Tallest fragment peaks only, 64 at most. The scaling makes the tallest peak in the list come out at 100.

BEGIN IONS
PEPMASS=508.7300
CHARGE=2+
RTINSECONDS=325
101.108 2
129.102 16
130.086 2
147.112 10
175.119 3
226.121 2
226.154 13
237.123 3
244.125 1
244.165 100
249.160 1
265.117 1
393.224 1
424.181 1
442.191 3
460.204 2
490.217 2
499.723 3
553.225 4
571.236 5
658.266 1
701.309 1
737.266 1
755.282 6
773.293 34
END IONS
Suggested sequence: [Gln->pyro-Glu]-QSDKESDPK (very strong)
PTMs: cyclisation to pyroglutamate on the N-terminus
Elemental formula: C41H65N11O19
Calculated mass: 1015.4458 Da
Precursor mass error: -0.4 ppm
Matched intensity: 92%
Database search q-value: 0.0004
Protein match: Protein phosphatase (AXG93_4225s1020, A0A176WRR0)
Taxon: Marchantia polymorpha
Neutral mass: 1015.445 Da
Order taken from the database: Q1-K4
Marked peaks:
| m/z | ion |
|---|---|
| 101.11 | imm K |
| 129.10 | y1-H2O+ |
| 130.09 | y1-NH3+ |
| 147.11 | y1+ |
| 226.15 | y2-H2O+ |
| 244.17 | y2+ |
| 424.18 | b4-H2O+ |
| 442.19 | b4+ |
| 460.20 | int(SDKE) |
| 499.72 | p-H2O++ |
| 553.23 | b5-H2O+ |
| 571.24 | b5+ |
| 658.27 | b6+ |
| 755.28 | b7-H2O+ |
| 773.29 | b7+ |

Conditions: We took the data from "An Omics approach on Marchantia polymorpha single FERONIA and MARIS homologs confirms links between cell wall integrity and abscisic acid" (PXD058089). Derived from Marchantia polymorpha. Digestion of the proteins employed trypsin. Setup: Q Exactive Plus, HCD.